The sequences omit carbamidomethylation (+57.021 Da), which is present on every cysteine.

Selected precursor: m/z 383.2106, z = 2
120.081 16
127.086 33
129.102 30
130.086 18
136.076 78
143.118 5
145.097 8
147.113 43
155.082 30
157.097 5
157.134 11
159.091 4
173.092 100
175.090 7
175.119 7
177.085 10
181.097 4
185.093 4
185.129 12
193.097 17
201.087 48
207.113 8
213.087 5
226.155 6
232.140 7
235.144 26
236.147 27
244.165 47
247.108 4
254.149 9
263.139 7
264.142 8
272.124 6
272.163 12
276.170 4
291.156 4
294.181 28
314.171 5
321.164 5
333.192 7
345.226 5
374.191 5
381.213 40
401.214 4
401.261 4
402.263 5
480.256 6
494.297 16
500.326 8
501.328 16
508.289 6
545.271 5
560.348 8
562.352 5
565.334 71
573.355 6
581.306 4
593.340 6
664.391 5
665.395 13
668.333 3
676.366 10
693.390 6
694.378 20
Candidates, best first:
1) AEALSFK, probability 99%
Precursor mass error: -0.3 ppm
Share of listed intensity explained: 48%
Residues the ladder does not order: none
Assigned peaks:
mz,ion
147.11,y(1)
294.18,y(2)
381.21,y(3)
494.30,y(4)
565.33,y(5)
694.38,y(6)
201.09,b(2)
272.12,b(3)
129.10,y(1)-H2O
130.09,y(1)-NH3
276.17,y(2)-H2O
676.37,y(6)-H2O
173.09,a(2)
157.13,int AL-CO
185.13,int AL
314.17,int EAL
120.08,F immonium

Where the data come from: The sample: organism: Metallosphaera javensis; material: whole cells; treatment: none (host monoculture). Protein cleavage by trypsin. Instrument = Orbitrap Exploris 480; fragmentation = HCD.